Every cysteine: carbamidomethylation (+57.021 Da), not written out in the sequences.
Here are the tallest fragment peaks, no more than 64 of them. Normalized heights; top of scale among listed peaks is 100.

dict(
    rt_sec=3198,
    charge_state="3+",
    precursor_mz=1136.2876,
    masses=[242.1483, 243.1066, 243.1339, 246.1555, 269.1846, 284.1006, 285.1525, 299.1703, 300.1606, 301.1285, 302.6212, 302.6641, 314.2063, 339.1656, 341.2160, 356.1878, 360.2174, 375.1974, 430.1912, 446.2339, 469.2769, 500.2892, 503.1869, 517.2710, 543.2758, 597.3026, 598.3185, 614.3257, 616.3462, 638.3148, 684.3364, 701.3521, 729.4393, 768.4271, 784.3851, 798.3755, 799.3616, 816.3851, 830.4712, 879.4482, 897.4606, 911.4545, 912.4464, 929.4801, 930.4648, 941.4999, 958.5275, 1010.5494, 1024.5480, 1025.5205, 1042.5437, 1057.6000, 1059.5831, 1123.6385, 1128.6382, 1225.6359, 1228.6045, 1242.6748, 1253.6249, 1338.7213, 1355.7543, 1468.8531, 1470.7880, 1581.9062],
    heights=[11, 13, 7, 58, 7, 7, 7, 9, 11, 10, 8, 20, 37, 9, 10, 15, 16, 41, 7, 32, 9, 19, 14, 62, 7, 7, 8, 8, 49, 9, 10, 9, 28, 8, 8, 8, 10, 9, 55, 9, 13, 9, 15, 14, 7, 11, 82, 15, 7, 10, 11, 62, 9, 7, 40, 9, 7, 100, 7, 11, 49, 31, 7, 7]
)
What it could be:
- SLIWNSDLIEGLELQNLLINAVQTIVAAEAR (prob. 0.99)
Chemical formula: C152H252N40O48
Calculated monoisotopic mass: 3405.8508 Da
Intensity explained: 84%
Bond coverage: 22 of 30
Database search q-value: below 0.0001
Observed mass: 3405.841 Da
What each peak is: y2 (246.16) | y3 (375.20) | y4 (446.23) | y5 (517.27) | y6 (616.35) | y7 (729.44) | y8 (830.47) | y9 (958.53) | y10 (1057.60) | y11 (1128.64) | y12 (1242.67) | y13 (1355.75) | y14 (1468.85) | y15 (1581.91) | b3 (314.21) | b4 (500.29) | b5 (614.33) | b6 (701.35) | b7 (816.39) | b8 (929.48) | b9 (1042.54) | b11 (1228.60) | y6-NH3++ (300.16) | y9-NH3 (941.50) | y12-NH3 (1225.64) | y13-NH3 (1338.72) | b5-NH3 (597.30) | b6-NH3 (684.34) | b7-H2O (798.38) | b7-NH3 (799.36) | b8-H2O (911.45) | b8-NH3 (912.45) | b9-H2O (1024.55) | b9-NH3 (1025.52) | int(LQ) (242.15) | int(QN) (243.11) | int(IE) (243.13) | int(NAV) (285.15) | int(INA) (299.17) | int(WN) (301.13) | int(NLL) (341.22) | int(NSDL) (430.19) | int(LQNL) (469.28) | int(WNSD) (503.19)

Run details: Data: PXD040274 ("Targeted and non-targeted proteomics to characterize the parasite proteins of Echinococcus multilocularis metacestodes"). Taxonomy: Echinococcus multilocularis. Recorded for this sample: material: metacestode vesicle tissue; method: nanoLC C18, Q Exactive, data-dependent label-free. Digestion was done with trypsin. Fragmentation was carried out by HCD.